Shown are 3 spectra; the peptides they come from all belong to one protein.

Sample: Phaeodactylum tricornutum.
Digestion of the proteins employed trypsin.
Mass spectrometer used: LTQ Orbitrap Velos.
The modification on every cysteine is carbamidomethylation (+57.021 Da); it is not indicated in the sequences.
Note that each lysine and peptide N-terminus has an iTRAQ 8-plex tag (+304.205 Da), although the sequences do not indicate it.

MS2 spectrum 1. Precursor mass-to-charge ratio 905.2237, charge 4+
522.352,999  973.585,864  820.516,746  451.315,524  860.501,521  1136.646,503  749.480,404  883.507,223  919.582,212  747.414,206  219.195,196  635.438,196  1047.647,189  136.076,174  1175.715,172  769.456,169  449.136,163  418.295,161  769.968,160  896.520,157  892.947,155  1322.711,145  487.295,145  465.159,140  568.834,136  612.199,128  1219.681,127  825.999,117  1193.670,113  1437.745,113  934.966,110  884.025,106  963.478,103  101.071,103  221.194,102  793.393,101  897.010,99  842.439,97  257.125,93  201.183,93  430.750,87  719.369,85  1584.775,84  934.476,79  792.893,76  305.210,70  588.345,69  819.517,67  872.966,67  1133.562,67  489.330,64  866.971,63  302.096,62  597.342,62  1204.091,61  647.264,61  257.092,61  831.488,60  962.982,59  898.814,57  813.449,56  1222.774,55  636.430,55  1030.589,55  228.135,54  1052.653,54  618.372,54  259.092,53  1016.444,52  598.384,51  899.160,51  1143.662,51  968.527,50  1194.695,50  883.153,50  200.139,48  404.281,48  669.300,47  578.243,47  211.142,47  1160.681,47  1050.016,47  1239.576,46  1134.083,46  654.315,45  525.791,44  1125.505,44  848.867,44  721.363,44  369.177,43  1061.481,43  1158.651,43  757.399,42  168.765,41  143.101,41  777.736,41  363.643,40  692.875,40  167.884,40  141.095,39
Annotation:
522.352  y2
973.585  b6
820.516  y5
451.315  y1
860.501  b5
1136.646  b7
749.480  y4
919.582  y6
747.414  b4
635.438  y3
1047.647  y7
136.076  immonium Y
1175.715  y8
418.295  b1
1322.711  b9
465.159  YGED internal
1193.670  b8
1437.745  b10
101.071  immonium Q
257.125  QQ internal
1584.775  b11
305.210  cleaved tag
588.345  y8++
489.330  b2
866.971  y14++
302.096  GED internal
1204.091  y20-H2O++
228.135  QV internal
618.372  b3
259.092  EE internal
200.139  QV-CO internal
Candidates, best first:
* LAEEIIYGEDM[Oxidation]VTTGASNDIQQVANIAK, 99%

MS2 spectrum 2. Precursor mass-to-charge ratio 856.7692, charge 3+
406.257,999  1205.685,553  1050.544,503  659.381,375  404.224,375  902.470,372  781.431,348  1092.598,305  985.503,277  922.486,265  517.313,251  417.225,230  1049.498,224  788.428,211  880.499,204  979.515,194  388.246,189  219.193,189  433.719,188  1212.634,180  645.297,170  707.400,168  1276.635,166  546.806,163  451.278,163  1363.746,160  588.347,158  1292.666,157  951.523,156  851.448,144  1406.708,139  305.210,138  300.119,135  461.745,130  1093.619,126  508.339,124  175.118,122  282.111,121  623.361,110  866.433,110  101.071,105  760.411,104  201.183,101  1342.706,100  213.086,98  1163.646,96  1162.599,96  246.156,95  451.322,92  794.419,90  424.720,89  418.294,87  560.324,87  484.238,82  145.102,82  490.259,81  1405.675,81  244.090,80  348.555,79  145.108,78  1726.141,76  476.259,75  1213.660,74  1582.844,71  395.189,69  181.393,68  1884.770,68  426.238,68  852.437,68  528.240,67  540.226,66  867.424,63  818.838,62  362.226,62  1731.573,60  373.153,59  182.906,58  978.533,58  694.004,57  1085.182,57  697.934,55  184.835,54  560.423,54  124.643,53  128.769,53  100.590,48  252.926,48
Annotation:
406.257  b1
1050.544  b8
659.381  y7
404.224  y4
902.470  y9
985.503  y10-CH4SO
922.486  b7
517.313  y5
1049.498  y10
788.428  y8
1212.634  y12-CH4SO
707.400  b4
1276.635  y12
588.347  y6
1292.666  b10
851.448  b6
1406.708  b11
305.210  cleaved tag
175.118  y1
101.071  immonium Q
1163.646  b9
1162.599  y11
246.156  y2
560.324  b3
1405.675  y13
Candidates, best first:
* TPGFSGAQLENLM[Oxidation]NEAAISAAR, 99%

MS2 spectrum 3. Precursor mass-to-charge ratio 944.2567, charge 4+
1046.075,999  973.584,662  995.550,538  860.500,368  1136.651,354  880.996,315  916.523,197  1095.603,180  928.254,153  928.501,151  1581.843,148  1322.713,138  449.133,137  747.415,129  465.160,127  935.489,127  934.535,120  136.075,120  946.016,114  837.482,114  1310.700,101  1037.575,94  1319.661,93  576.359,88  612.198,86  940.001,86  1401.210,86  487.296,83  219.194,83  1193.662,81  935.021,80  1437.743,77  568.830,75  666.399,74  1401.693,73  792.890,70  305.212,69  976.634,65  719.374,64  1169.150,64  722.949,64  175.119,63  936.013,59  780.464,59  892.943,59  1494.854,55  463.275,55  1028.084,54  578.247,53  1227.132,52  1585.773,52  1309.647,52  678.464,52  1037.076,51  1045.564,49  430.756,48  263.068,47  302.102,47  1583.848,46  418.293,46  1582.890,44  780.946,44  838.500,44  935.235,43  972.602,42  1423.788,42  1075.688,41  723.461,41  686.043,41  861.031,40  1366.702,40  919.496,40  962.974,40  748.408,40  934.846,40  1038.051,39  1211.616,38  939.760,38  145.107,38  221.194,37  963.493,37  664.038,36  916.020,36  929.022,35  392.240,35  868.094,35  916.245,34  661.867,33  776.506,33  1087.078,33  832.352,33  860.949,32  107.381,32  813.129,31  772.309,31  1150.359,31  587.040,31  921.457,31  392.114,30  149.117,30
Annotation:
1046.075  y17++
973.584  b6
995.550  y16++
860.500  b5
1136.651  b7
880.996  y13++
916.523  y14++
1095.603  y18++
928.254  prec-CH4SO++++
928.501  prec-CH4SO++++ iso1
1322.713  b9
449.133  GEDM[Oxidation] internal
747.415  b4
465.160  YGED internal
136.075  immonium Y
837.482  y12++
1037.575  y17-NH3++
1319.661  y22++
940.001  prec-NH3++++
1401.210  y23++
1193.662  b8
1437.743  b10
666.399  y9++
305.212  cleaved tag
976.634  y6
1169.150  y19++
722.949  y10++
175.119  y1
936.013  y15-H2O++
780.464  y11++
678.464  y3
1037.076  y17-H2O++
263.068  DM[Oxidation] internal
418.293  b1
1075.688  y7
939.760  prec-H2O++++
664.038  y16+++
1087.078  y18-NH3++
392.114  EDM[Oxidation] internal
Candidates, best first:
* LAEEIIYGEDM[Oxidation]VTTGASNDIQQVANIAKR, 99%

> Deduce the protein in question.
AAA+ ATPase domain-containing protein (PHATRDRAFT_17504, B7FPI1).

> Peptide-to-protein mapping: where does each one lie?
TPGFSGAQLENLMNEAAISAAR (396-417), LAEEIIYGEDMVTTGASNDIQQVANIAK (521-548), LAEEIIYGEDMVTTGASNDIQQVANIAKR (521-549).

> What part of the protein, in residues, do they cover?
51/673 residues (8%).